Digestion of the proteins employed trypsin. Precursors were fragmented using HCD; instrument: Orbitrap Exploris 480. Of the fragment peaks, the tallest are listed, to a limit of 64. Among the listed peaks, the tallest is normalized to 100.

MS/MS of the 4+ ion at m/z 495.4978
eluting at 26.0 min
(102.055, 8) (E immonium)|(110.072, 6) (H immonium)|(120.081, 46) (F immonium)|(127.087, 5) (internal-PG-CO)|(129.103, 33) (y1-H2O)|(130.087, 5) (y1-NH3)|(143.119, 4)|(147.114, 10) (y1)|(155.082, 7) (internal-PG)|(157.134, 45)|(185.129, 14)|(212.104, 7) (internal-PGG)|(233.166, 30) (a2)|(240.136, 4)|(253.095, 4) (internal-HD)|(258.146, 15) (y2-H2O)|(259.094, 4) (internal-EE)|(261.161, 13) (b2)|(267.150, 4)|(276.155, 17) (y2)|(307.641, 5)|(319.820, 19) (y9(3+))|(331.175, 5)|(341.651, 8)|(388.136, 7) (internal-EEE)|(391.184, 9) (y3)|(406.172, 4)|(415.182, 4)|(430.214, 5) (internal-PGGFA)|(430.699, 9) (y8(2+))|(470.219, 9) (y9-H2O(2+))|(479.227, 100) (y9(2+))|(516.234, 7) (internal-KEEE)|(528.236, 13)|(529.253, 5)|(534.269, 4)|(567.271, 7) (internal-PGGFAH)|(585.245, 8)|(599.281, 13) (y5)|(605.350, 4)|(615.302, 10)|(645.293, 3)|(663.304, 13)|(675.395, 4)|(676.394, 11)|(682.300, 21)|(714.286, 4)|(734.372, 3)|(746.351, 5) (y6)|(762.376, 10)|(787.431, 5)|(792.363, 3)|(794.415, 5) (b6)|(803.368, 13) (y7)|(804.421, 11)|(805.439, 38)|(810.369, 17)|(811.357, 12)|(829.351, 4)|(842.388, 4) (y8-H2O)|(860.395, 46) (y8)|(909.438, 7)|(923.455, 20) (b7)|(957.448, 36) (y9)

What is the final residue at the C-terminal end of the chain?
That is lysine (K).

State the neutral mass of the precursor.
1977.962 Da, where the mass equals 4 times (m/z − 1.00728).

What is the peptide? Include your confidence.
{"IFFKEEEVPGGFAHDEK": "99%"}

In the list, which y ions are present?
y1, y2, y3, y5, y6, y7, y8 and y9.

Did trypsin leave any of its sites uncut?
The peptide has 1, after K4.